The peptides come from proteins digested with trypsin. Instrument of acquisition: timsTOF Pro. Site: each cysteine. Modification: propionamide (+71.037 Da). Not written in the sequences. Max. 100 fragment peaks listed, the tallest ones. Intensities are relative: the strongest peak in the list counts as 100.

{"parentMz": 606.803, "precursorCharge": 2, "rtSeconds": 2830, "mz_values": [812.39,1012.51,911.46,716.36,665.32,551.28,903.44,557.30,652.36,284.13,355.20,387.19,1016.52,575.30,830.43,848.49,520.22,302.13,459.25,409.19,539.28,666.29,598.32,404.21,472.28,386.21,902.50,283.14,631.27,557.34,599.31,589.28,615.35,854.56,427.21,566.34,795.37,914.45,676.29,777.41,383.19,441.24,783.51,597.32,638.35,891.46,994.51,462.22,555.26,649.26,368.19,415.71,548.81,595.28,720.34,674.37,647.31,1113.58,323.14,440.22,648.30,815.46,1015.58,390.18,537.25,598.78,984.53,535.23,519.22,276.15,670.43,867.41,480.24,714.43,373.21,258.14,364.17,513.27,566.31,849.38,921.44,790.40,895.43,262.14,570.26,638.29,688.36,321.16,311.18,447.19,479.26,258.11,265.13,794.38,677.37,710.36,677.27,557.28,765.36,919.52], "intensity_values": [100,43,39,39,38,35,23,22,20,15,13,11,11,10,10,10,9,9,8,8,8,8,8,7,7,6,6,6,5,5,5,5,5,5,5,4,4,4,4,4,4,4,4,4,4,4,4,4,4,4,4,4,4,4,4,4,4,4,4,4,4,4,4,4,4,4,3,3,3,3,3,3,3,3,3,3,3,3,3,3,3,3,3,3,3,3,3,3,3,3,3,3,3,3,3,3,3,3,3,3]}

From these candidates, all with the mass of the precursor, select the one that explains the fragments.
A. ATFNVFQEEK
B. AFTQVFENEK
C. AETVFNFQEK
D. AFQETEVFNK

Choose C, AETVFNFQEK.

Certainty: 99%
Interpreted peaks: y2-H2O+ (258.14), y2+ (276.15), b3-H2O+ (284.13), b3+ (302.13), b4-H2O+ (383.19), y3-H2O+ (386.21), y3-NH3+ (387.19), y3+ (404.21), internal FNF (409.19), internal NFQE (519.22), internal FNFQ (537.25), y4+ (551.28), y5-NH3+ (648.30), y5+ (665.32), y6-H2O+ (794.38), y6-NH3+ (795.37), y6+ (812.39), y7+ (911.46), y8-H2O+ (994.51), y8+ (1012.51)